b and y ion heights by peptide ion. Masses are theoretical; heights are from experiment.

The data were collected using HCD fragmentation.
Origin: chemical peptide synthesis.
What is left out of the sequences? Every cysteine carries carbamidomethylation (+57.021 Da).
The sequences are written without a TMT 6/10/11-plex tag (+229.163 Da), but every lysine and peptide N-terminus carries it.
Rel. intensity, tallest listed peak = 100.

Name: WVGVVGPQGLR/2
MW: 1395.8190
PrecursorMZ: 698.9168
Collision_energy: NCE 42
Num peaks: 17
175.119 69 y1
288.203 5 y2
345.224 11 y3
413.251 3 y8²⁺
416.250 100 b1
515.318 33 b2
570.336 16 y5
572.339 64 b3
627.357 25 y6
671.408 70 b4
726.426 22 y7
770.476 35 b5
825.494 8 y8
827.498 35 b6
882.516 57 y9
981.584 49 y10
1109.630 4 b9

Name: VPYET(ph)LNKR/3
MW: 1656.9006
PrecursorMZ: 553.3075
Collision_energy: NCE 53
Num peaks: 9
175.119 39 y1
266.692 2 y2²⁺
323.714 2 y3²⁺
329.239 100 b1
380.256 3 y4²⁺
426.291 8 b2
589.355 10 b3
646.420 1 y3
718.397 3 b4

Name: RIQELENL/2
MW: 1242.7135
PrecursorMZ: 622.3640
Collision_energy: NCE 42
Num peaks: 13
132.102 13 y1
246.145 9 y2
378.732 100 b4²⁺
386.271 22 b1
435.274 32 b5²⁺
499.355 16 b2
499.795 61 b6²⁺
556.817 20 b7²⁺
627.414 7 b3
756.457 36 b4
869.541 12 b5
998.583 13 b6
1112.626 4 b7

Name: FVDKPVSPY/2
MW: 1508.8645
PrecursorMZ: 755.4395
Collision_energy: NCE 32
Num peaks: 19
182.081 1 y1
279.134 26 y2
366.166 11 y3
377.239 18 b1
474.800 31 b4²⁺
476.307 10 b2
523.326 9 b5²⁺
562.287 6 y5
572.860 58 b6²⁺
591.334 60 b3
616.376 100 b7²⁺
664.903 5 b8²⁺
919.545 22 y6
948.592 6 b4
1034.572 5 y7
1045.645 1 b5
1133.640 6 y8
1144.713 5 b6
1231.745 5 b7

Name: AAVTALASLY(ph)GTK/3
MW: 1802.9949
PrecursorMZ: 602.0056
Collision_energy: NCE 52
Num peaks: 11
301.207 42 b1
372.244 92 b2
376.276 67 y1
471.313 70 b3
477.323 14 y2
534.345 40 y3
572.361 100 b4
643.398 87 b5
756.482 12 b6
777.375 15 y4
827.519 4 b7

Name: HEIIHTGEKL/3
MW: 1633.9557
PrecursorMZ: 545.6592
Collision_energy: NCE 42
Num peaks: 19
132.102 1 y1
184.118 1 b1²⁺
248.639 10 b2²⁺
305.182 7 b3²⁺
367.229 27 b1
430.253 4 b5²⁺
457.269 7 y6²⁺
480.777 2 b6²⁺
489.360 21 y2
496.272 100 b2
573.809 2 b8²⁺
609.356 99 b3
618.402 7 y3
675.424 39 y4
722.440 55 b4
776.472 47 y5
859.499 1 b5
913.530 8 y6
1026.615 2 y7

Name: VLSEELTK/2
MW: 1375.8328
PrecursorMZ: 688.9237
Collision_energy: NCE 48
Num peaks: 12
329.239 100 b1
376.276 32 y1
442.323 32 b2
477.323 21 y2
529.355 20 b3
590.407 9 y3
658.397 23 b4
719.450 5 y4
787.440 19 b5
848.493 2 y5
900.524 2 b6
935.525 2 y6

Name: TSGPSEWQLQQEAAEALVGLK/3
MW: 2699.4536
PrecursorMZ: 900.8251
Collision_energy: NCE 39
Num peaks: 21
331.218 6 b1
376.276 62 y1
418.250 7 b2
475.271 10 b3
489.360 30 y2
546.381 100 y3
572.324 1 b4
645.450 41 y4
659.356 12 b5
758.534 19 y5
788.399 61 b6
829.571 13 y6
958.613 10 y7
974.478 21 b7
1029.651 6 y8
1100.688 4 y9
1102.537 40 b8
1215.621 23 b9
1229.730 3 y10
1343.679 15 b10
1471.738 3 b11

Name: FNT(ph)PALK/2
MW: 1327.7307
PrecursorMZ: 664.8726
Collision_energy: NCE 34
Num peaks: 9
376.276 26 y1
377.239 15 b1
489.360 11 y2
491.282 12 b2
560.397 4 y3
657.450 100 y4
672.296 3 b3
840.385 1 b5
953.469 2 b6

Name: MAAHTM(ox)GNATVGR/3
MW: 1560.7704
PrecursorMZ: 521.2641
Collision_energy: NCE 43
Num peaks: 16
175.119 12 y1
232.140 6 y2
320.676 20 b4²⁺
331.209 8 y3
361.211 11 b1
371.199 12 b5²⁺
432.248 48 b2
444.717 1 b6²⁺
503.285 100 b3
530.254 4 y10²⁺
565.772 2 y11²⁺
617.337 8 y6
640.344 7 b4
674.358 30 y7
741.392 2 b5
821.393 1 y8